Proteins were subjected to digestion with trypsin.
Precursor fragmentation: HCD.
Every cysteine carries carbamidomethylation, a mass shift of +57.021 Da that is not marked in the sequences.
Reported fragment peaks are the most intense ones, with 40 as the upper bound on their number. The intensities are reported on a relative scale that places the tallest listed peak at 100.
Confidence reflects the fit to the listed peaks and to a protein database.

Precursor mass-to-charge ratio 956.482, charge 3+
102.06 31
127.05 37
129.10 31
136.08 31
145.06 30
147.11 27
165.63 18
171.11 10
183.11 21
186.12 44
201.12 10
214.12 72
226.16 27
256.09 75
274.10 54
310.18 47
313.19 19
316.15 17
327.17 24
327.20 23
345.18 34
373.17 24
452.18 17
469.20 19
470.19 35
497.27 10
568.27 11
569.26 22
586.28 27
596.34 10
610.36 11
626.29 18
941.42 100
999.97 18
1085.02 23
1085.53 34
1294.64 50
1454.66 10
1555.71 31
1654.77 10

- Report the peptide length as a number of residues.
  Length: 27 residues.

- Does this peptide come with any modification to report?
  No, none to report.

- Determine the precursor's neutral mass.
  That works out to 2866.424 Da: (m/z − 1.00728) × 3.

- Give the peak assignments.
  Imm-E = 102.06 | b2-H2O = 127.05 | y1-H2O = 129.10 | Imm-Y = 136.08 | b2 = 145.06 | y1 = 147.11 | int IG = 171.11 | int VT-H2O = 183.11 | int VN-CO = 186.12 | int VT = 201.12 | int VN = 214.12 | int PK = 226.16 | b3-H2O = 256.09 | b3 = 274.10 | y2 = 310.18 | int VNV = 313.19 | int SEV = 316.15 | int NVI = 327.20 | a4 = 345.18 | b4 = 373.17 | b5-H2O = 469.20 | b5-NH3 = 470.19 | b6-H2O = 568.27 | b6-NH3 = 569.26 | b6 = 586.28 | y5 = 626.29 | y8 = 941.42 | y18++ = 999.97 | y20++ = 1085.02 | y20++ M+1 = 1085.53 | y11 = 1294.64 | y12 = 1454.66 | y13 = 1555.71 | y14 = 1654.77

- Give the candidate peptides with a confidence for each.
  GSEVNVIGIGTSVVTCPKQPSMGCVYK (0.90)